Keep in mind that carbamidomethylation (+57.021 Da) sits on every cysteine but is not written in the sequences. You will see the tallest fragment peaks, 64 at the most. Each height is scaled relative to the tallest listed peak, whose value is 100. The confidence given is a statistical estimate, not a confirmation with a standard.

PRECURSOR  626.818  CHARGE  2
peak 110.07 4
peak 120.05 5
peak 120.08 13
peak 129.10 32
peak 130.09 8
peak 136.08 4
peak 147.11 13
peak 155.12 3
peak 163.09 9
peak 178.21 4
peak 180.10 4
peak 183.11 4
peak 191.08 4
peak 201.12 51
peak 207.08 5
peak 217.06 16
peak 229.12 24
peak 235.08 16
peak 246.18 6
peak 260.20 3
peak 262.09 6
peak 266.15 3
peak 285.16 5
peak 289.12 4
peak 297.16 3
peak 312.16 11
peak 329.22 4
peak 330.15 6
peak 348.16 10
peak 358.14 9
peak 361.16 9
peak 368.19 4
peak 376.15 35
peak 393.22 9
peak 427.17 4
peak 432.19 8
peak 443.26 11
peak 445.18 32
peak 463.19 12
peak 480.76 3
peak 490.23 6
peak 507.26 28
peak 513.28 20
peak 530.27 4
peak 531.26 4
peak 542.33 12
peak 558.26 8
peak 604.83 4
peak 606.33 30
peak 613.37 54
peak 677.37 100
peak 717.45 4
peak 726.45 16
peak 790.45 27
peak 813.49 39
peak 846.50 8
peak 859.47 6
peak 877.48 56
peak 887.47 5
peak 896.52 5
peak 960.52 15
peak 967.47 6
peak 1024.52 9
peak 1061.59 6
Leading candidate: DLM(+15.99)SIAVNM(+15.99)VK - 0.99
Theoretical neutral mass: 1251.6203 Da
Intensity explained: 83%
Neutral mass: 1251.621 Da
Order not fixed by the main ion series: D1-L2
Annotated peaks: 677.37 = y6, 877.48 = y8, 613.37 = y6-CH4SO, 201.12 = a2, 813.49 = y8-CH4SO, 376.15 = b3, 445.18 = b4-H2O, 129.10 = y1-H2O, 606.33 = y5, 507.26 = y4, 790.45 = y7, 229.12 = b2, 217.06 = int. M(+15.99)S-H2O, 235.08 = int. M(+15.99)S, 726.45 = y7-CH4SO, 960.52 = y9-CH4SO, 147.11 = y1, 463.19 = b4, 542.33 = y5-CH4SO, 443.26 = y4-CH4SO, 312.16 = b3-CH4SO, 348.16 = a3, 393.22 = y3, 1024.52 = y9, 361.16 = int. VNM(+15.99), 358.14 = b3-H2O, 558.26 = b5-H2O, 130.09 = y1-NH3, 432.19 = int. AVNM(+15.99), 859.47 = y8-H2O, 490.23 = y4-NH3, 246.18 = y2, 262.09 = int. NM(+15.99), 207.08 = int. M(+15.99)S-CO, 285.16 = int. AVN, 329.22 = y3-CH4SO

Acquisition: Species sampled: Borreliella burgdorferi. Recorded for this sample: run type: fraction series; strain: B31-5A4; extract: total proteome, high pH reversed-phase fractionation; fraction: fraction 11.